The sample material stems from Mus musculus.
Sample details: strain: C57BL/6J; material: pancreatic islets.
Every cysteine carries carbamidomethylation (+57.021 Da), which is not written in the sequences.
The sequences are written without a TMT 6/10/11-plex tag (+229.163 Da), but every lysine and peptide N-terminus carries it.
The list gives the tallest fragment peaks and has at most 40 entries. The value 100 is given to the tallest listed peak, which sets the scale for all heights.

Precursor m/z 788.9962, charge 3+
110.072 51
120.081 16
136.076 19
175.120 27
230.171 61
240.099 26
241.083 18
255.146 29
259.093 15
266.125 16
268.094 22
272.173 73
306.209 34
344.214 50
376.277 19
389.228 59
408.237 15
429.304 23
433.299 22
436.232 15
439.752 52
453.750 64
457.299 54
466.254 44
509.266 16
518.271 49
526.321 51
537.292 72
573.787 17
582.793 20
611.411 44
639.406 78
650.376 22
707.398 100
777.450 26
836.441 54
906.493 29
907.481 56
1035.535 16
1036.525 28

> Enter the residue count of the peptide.
The peptide is 18 residues long.

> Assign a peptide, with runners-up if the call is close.
NIS(+79.97)LS(+79.97)S(+79.97)EEEAEGLAGHPR 99%

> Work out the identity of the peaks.
imm(H) = 110.072, y1 = 175.120, whole tag = 230.171, internal EE-H2O = 241.083, y2-NH3 = 255.146, internal EE = 259.093, internal AGH = 266.125, y2 = 272.173, b1 = 344.214, a2 = 429.304, b2 = 457.299, y4 = 466.254, b3-H3PO4 = 526.321, y5 = 537.292, b4-H3PO4 = 639.406, y6 = 650.376, y7 = 707.398, y8 = 836.441, y9 = 907.481, y10 = 1036.525

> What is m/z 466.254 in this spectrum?
mz=466.254; ion=y4; description=the last 4 residues (GHPR), charge 1+